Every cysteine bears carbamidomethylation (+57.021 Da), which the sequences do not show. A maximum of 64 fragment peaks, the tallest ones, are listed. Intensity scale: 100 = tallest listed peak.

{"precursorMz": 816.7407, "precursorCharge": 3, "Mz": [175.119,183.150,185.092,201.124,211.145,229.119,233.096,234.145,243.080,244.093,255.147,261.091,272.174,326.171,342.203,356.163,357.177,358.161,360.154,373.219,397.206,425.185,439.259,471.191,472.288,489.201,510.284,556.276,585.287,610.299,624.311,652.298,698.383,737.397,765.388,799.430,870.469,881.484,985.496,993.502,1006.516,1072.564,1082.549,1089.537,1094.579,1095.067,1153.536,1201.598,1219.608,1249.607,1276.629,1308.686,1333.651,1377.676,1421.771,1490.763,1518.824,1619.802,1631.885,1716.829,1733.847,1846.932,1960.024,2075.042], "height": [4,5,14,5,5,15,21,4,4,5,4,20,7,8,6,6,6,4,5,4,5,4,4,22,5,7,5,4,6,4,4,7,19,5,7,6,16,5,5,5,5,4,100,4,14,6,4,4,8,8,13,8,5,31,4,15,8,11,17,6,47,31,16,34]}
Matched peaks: 1082.55 y10+, 1733.85 y16+, 2075.04 y19+, 1846.93 y17+, 1377.68 y13+, 471.19 b4-H2O+, 233.10 a2+, 261.09 b2+, 698.38 y6+, 1960.02 y18+, 870.47 y8+, 1490.76 y14+, 229.12 int ID, 1276.63 y12+, 1619.80 y15+, 326.17 int PEV, 1219.61 y11+, 272.17 y2+, 489.20 b4+, 357.18 int INE, 1716.83 y16-NH3+, 799.43 y7+, 342.20 int IDL, 356.16 b3-H2O+, 985.50 y9+, 472.29 y4+, 244.09 int NE, 201.12 int VT, 373.22 y3+, 255.15 y2-NH3+, 243.08 b2-H2O+, 175.12 y1+, 1201.60 y11-H2O+
Matches:
- EMIDLINEITGHPDATPEVTPR [0.99]
Modified residues: none
Monoisotopic mass: 2447.2002 Da
Precursor error: +0.0 ppm
Protein: UDP-glucose 4-epimerase (galE3, A0ABY3Z6Q0)
Residues whose order the peaks leave open: E1-M2, P17-E18

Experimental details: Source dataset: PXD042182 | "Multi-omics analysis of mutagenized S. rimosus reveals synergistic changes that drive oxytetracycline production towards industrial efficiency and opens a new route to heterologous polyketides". The sample is from Streptomyces rimosus subsp. rimosus. Conditions of this sample: material: cells. Protease: trypsin. Recorded on Q Exactive HF. These are deconvoluted peaks, so an ion of higher charge, the precursor included, can appear at its 1+ m/z.